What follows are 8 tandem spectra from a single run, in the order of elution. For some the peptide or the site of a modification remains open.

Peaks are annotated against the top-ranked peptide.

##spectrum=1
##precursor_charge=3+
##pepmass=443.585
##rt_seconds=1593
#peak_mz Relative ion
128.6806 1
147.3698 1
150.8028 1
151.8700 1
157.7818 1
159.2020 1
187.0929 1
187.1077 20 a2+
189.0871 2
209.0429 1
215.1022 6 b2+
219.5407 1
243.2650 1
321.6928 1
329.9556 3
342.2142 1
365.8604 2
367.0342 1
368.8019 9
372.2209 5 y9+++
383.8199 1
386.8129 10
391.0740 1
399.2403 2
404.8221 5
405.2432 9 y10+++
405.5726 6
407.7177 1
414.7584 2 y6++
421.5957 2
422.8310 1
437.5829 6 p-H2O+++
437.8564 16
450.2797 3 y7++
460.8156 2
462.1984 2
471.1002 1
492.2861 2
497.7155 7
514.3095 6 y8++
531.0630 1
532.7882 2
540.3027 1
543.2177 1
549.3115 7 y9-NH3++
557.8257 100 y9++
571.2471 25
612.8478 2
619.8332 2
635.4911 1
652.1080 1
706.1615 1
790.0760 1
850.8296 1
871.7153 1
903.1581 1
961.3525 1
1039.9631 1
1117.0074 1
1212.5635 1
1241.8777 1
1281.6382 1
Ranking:
1. DVSQAQRQIKR (90%)
Bonds covered: 5 of 10 | Residues the ladder does not order: Q6-R11

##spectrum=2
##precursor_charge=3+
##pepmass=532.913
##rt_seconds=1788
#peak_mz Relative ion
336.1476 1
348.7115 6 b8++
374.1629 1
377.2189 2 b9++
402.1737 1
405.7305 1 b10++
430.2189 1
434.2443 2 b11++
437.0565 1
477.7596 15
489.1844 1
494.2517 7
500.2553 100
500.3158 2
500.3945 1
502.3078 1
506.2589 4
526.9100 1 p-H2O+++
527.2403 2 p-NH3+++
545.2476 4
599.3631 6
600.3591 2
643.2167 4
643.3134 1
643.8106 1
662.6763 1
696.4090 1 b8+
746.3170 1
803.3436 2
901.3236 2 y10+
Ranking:
1. AKAAVGPTGGGGGGDFDY (60%)

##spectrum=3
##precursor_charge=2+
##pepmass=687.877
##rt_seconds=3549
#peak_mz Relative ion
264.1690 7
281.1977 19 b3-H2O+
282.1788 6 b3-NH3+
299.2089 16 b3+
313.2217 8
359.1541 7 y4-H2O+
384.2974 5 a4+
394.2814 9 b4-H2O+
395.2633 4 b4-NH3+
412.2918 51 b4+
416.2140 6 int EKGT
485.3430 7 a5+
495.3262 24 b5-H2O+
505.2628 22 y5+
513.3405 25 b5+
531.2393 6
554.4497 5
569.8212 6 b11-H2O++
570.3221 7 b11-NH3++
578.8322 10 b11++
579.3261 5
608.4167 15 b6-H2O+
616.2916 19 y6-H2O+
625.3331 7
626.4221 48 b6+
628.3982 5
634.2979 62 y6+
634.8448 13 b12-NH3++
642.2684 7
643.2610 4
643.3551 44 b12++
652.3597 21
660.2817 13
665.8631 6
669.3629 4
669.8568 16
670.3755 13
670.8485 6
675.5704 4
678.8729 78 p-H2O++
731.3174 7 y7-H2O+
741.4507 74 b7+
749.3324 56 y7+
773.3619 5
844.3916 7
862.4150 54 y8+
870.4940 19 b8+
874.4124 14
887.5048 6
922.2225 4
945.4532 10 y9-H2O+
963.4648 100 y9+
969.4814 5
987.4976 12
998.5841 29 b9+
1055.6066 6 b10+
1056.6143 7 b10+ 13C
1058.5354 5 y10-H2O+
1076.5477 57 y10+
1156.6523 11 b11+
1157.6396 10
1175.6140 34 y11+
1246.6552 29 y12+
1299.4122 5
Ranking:
1. KAVLTIDEKGTEA (99%)
Bonds covered: 12 of 12 | Residues the ladder does not order: none

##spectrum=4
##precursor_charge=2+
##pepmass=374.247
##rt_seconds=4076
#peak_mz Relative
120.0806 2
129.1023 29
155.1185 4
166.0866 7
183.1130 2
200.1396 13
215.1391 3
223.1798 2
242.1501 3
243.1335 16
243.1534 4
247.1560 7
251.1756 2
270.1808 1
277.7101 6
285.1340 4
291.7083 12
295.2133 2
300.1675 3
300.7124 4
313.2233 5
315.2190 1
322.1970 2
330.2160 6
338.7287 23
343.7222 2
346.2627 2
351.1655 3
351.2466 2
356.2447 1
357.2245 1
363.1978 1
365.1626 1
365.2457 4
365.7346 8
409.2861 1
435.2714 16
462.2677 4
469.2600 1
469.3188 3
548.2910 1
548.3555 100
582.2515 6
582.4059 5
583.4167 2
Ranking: no reliable match

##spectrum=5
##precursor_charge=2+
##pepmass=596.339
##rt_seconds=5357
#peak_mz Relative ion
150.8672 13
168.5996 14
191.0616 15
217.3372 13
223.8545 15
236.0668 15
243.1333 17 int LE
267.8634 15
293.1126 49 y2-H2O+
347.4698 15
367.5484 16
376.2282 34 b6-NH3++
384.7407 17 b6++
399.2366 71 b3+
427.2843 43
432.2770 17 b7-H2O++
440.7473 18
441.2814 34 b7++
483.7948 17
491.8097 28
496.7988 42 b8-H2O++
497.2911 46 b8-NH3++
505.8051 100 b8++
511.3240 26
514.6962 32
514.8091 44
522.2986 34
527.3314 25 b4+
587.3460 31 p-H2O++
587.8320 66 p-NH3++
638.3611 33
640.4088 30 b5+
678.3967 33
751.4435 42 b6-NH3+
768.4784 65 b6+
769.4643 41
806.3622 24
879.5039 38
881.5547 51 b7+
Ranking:
1. RLEKLQLEY (85%)
Bonds covered: 6 of 8 | Residues the ladder does not order: R1-E3

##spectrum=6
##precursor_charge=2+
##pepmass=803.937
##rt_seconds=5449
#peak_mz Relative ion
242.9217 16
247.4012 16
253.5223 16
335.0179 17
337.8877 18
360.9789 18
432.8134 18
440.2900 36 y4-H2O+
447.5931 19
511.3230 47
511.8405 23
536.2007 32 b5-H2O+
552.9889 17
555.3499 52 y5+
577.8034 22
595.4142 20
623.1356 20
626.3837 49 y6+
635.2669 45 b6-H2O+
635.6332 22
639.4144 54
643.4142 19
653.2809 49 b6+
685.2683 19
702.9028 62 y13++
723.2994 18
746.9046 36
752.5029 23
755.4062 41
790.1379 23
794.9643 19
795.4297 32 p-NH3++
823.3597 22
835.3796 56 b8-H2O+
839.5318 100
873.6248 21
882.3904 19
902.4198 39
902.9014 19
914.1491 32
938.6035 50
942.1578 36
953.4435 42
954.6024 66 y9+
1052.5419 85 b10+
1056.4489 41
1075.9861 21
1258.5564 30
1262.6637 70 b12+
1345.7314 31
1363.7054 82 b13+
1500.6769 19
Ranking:
1. SDTSYVSLKAPLTKP (90%)
Bonds covered: 6 of 14 | Residues the ladder does not order: S1-D2, T3-V6, S7-K9, P11-L12, K14-P15

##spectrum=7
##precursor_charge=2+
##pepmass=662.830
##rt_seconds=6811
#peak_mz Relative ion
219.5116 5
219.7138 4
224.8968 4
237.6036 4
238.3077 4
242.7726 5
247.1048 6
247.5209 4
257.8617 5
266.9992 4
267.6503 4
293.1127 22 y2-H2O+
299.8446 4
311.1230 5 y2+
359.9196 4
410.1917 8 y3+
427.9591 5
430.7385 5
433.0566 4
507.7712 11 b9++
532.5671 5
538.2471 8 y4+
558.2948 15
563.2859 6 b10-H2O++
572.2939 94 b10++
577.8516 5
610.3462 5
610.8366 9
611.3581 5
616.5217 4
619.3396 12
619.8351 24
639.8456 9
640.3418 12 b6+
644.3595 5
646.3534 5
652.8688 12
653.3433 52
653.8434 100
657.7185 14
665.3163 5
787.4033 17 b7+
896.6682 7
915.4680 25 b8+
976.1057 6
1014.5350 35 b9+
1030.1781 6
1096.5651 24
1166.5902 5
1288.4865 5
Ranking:
1. SPEGRLFQVEY (95%)
Bonds covered: 5 of 10 | Residues the ladder does not order: S1-L6

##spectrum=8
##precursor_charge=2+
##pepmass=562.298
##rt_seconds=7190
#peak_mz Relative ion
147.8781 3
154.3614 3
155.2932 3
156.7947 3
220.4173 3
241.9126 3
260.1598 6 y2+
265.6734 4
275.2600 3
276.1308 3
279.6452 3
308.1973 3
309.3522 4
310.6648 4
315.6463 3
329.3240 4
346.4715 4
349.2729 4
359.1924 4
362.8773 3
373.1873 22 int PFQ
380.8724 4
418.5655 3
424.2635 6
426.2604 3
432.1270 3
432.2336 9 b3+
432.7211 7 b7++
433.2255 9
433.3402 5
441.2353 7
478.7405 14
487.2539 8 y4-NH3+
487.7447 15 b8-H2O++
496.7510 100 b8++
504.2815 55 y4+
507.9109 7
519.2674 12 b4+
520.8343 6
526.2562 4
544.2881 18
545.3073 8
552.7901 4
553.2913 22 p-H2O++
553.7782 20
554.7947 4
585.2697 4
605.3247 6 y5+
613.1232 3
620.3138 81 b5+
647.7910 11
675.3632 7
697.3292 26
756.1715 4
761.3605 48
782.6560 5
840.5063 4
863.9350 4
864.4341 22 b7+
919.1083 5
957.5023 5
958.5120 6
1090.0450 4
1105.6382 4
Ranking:
1. RQFSTPFQL (95%)
Bonds covered: 5 of 8 | Residues the ladder does not order: R1-F3, P6-F7

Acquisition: Biological source: Homo sapiens. Sample conditions: material: peripheral blood mononuclear cells; clinical group: acute myeloid leukemia; extract: HLA-bound peptides (immunoprecipitation). Take into account that no protease digestion was applied to these peptides. Fragment ions were generated by CID.